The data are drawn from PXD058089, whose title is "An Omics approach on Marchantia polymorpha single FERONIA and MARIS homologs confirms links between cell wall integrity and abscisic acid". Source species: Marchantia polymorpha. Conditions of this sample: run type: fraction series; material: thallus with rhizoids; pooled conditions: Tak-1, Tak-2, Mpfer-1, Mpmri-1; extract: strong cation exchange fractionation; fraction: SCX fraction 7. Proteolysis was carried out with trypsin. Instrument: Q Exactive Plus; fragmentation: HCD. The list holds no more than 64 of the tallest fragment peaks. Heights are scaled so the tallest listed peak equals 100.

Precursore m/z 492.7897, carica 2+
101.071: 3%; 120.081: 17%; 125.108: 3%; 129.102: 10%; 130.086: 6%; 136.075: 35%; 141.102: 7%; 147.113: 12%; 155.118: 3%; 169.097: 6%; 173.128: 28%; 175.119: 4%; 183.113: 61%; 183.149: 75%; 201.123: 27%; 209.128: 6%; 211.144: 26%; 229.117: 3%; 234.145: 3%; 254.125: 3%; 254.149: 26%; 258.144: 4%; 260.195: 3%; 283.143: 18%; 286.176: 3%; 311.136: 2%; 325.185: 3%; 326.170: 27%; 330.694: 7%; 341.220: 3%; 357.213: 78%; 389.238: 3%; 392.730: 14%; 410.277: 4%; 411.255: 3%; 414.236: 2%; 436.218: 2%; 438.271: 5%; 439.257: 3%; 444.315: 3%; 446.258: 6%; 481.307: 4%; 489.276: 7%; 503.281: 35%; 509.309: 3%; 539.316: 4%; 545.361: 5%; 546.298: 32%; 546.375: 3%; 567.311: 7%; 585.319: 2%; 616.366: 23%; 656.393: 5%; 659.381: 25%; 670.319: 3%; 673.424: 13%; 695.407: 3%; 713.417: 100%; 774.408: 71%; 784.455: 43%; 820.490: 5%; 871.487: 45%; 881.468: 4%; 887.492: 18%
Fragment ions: 147.113 = y1; 389.238 = y3; 446.258 = y4; 503.281 = y5; 616.366 = y6; 713.417 = y7; 357.213 = y7++; 784.455 = y8; 392.730 = y8++; 871.487 = y9; 201.123 = b2; 539.316 = b6; 129.102 = y1-H2O; 130.086 = y1-NH3; 258.144 = y2-H2O; 695.407 = y7-H2O; 183.113 = b2-H2O; 254.149 = b3-H2O; 173.128 = a2; 141.102 = int. AP-CO; 169.097 = int. AP; 183.149 = int. PL-CO; 211.144 = int. PL; 325.185 = int. PLGG; 341.220 = int. LGGL; 438.271 = int. PLGGL; 567.311 = int. PLGGLE
First choice: LSAPLGGLEK [99%]
Modifications: none | Theoretical neutral mass: 983.5651 Da | Mass error: -0.3 ppm | Intensity explained: 65% | Cleavages seen: 8 of 9 | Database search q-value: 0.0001 | Protein's organism: Marchantia polymorpha